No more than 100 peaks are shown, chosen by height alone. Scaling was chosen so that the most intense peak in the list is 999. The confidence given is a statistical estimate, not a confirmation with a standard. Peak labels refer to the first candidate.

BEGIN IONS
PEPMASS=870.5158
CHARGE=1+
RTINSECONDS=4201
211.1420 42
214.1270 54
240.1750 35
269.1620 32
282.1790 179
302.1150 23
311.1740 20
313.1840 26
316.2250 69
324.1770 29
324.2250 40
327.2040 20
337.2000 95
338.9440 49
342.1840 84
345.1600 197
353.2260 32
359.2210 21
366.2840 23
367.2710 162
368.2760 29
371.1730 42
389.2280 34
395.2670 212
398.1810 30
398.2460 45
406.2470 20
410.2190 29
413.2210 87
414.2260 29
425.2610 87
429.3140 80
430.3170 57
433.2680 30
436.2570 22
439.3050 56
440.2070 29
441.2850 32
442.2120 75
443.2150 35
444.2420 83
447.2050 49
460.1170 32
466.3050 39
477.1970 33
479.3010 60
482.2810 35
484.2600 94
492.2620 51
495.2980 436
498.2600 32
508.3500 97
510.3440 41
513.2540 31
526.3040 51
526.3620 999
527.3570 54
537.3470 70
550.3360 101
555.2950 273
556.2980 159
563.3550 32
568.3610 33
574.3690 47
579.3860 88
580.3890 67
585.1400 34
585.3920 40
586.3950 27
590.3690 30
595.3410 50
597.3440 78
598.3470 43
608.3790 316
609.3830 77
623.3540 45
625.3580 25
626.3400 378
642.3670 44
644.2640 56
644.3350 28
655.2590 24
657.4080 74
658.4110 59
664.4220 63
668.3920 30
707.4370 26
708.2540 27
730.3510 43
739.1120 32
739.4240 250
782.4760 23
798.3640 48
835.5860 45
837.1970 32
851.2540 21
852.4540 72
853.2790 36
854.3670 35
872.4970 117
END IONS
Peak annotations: [(316.23, "y3 +ALL"), (429.31, "y4 +L"), (526.36, "y5 +P"), (657.41, "y6 +M"), (214.13, "b3 +AAA"), (345.16, "b4 +M"), (442.21, "b5 +P"), (555.30, "b6 +L"), (626.34, "b7 +A"), (739.42, "b8 +L"), (414.23, "a5"), (598.35, "a7"), (282.18, "internal PLA"), (342.18, "internal MPL"), (371.17, "internal AAMP"), (395.27, "internal PLAL"), (413.22, "internal AMPL"), (443.22, "b5 M+1"), (527.36, "y5 M+1"), (556.30, "b6 M+1"), (658.41, "y6 M+1")]
Sequence: AAAMPLALL
Estimated confidence: firm
Calculated monoisotopic mass: 869.5045 Da; Precursor mass error: +4.7 ppm; Share of listed intensity explained: 45%; Cleavages seen: 6 of 8; Protein: GPI-anchor transamidase component PIGT (PIGT, Q969N2); Protein positions: 2-10; Organism: Homo sapiens; Observed mass: 869.509 Da

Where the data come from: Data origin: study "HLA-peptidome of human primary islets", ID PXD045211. The sample originates from Homo sapiens. Islets lysed by bead beating in IGEPAL buffer; HLA-I complexes immunoprecipitated with W6/32 beads, peptides acid-eluted, 5 kDa filtered, C18 cleaned; nanoElute Aurora C18 60 min gradient on timsTOF SCP, DDA-PASEF. There was no protease digestion in this experiment. Mass spectrometer: timsTOF SCP.